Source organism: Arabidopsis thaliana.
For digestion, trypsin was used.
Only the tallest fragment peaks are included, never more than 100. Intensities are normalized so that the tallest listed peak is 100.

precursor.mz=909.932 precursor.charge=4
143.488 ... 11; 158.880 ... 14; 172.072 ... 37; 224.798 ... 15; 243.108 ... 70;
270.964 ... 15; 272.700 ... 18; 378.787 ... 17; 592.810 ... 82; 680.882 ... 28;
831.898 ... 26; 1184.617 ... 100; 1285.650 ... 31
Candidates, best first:
  GNAAFSSGDFDSAVNHFTDAINLTPTNHVLFSNR [0.60]
  anything else [0.40]
Matched peaks:
* 172.07 = b(2)
* 243.11 = b(3)
* 592.81 = y(10)++
* 1184.62 = y(10)
* 1285.65 = y(11)